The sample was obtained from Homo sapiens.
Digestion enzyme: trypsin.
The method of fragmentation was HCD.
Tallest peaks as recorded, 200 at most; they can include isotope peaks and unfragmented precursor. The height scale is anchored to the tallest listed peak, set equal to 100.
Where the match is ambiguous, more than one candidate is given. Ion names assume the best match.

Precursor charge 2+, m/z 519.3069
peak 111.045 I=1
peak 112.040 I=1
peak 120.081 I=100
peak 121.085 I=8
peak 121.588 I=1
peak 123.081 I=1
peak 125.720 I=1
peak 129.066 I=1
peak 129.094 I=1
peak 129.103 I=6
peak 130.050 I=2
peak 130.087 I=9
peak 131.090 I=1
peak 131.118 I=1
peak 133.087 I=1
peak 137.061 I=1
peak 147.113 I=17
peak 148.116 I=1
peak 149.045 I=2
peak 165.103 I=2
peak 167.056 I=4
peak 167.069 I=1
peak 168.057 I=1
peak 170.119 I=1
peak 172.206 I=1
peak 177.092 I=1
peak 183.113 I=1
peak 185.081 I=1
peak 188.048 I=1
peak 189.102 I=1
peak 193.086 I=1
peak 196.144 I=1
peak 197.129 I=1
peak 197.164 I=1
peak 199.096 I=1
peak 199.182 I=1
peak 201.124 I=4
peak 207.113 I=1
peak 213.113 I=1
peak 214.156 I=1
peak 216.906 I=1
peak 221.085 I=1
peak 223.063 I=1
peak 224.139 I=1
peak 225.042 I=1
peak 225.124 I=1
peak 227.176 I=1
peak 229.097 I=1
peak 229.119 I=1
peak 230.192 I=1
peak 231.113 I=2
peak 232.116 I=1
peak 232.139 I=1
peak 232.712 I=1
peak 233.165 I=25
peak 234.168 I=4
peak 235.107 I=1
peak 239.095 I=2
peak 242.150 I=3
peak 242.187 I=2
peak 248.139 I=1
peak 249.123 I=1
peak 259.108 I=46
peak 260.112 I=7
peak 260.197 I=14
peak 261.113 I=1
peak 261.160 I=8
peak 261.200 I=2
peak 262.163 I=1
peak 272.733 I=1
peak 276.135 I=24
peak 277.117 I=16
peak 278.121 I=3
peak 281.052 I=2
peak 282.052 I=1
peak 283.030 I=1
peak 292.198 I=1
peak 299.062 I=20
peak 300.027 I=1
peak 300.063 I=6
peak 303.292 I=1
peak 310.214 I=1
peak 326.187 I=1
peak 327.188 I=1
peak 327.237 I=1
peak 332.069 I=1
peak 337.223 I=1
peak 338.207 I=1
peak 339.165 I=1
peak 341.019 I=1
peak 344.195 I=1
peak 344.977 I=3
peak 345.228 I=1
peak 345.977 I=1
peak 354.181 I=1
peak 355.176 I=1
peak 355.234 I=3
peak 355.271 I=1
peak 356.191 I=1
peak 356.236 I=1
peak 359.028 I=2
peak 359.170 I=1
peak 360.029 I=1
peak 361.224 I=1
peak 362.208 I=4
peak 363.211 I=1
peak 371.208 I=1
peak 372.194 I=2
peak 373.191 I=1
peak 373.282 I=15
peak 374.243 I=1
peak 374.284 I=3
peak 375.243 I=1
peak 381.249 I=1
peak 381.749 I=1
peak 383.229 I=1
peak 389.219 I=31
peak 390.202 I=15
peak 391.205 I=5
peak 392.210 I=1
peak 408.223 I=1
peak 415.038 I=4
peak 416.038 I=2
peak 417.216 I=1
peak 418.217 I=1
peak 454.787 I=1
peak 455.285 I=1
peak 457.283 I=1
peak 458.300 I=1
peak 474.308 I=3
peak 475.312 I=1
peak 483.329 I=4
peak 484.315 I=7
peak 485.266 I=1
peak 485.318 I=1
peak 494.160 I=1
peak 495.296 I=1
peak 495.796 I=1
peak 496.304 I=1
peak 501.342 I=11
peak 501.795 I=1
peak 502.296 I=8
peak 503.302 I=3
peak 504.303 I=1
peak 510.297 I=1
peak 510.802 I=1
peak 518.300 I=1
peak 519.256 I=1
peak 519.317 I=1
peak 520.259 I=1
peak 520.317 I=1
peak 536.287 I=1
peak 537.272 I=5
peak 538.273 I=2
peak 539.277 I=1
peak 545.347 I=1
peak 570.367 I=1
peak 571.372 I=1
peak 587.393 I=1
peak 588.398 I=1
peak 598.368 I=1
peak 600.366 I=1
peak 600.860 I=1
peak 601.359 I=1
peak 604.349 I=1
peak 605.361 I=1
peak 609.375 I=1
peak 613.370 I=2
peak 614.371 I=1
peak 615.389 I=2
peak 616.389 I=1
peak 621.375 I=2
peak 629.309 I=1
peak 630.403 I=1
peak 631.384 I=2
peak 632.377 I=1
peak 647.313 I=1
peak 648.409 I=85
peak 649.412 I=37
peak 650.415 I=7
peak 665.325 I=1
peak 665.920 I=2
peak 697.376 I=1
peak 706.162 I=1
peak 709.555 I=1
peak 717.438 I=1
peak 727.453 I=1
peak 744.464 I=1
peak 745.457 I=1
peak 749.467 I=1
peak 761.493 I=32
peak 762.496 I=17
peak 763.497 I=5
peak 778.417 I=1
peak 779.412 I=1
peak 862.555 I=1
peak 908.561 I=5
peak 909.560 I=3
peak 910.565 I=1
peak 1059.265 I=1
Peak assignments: 147.113 = y1 +K, 260.197 = y2 +L, 373.282 = y3 +L, 501.342 = y4 +Q, 648.409 = y5 +F, 761.493 = y6 +L, 381.249 = y6 2+, 908.561 = y7 +F, 454.787 = y7 2+, 130.050 = b1 +[Acetyl]-S, 277.117 = b2 +F, 390.202 = b3 +L, 537.272 = b4 +F, 665.325 = b5 +Q, 778.417 = b6 +L, 129.103 = y1-H2O, 130.087 = y1-NH3, 242.187 = y2-H2O, 355.271 = y3-H2O, 483.329 = y4-H2O, 484.315 = y4-NH3, 631.384 = y5-NH3, 744.464 = y6-NH3, 259.108 = b2-H2O, 372.194 = b3-H2O, 249.123 = a2, 362.208 = a3, 510.297 = p-H2O 2+, 199.182 = internal LL-CO, 214.156 = internal QL-CO, 227.176 = internal LL, 233.165 = internal FL-CO, 242.150 = internal QL, 248.139 = internal FQ-CO, 261.160 = internal FL, 276.135 = internal FQ, 355.234 = internal QLL, 389.219 = internal LFQ, 536.287 = internal FLFQ, 120.081 = F immonium, 121.085 = F immonium isotope, 131.090 = y1-NH3 isotope, 148.116 = y1 isotope, 234.168 = internal FL-CO isotope, 260.112 = b2-H2O isotope, 261.113 = b2-H2O 2nd isotope, 261.200 = y2 isotope, 262.163 = internal FL isotope, 278.121 = b2 isotope, 356.236 = internal QLL isotope, 363.211 = a3 isotope, 374.284 = y3 isotope, 381.749 = y6 2+ isotope, 391.205 = b3 isotope, 392.210 = b3 2nd isotope, 455.285 = y7 2+ isotope, 485.318 = y4-NH3 isotope, 510.802 = p-H2O 2+ isotope, 538.273 = b4 isotope, 539.277 = b4 2nd isotope, 649.412 = y5 isotope, 650.415 = y5 2nd isotope, 762.496 = y6 isotope, 763.497 = y6 2nd isotope, 909.560 = y7 isotope, 910.565 = y7 2nd isotope
Ranking:
  [Acetyl]-SFLFQLLK 99%
Modifications: acetylation on the N-terminus
Calculated mass: 1036.5957 Da
Error: +3.4 ppm
Explained intensity: 82%
Bonds covered: 7 of 7
From protein: Cyclin-dependent kinase 5 (CDK5, Q00535)
Species: Homo sapiens
Order not shown by the fragments: none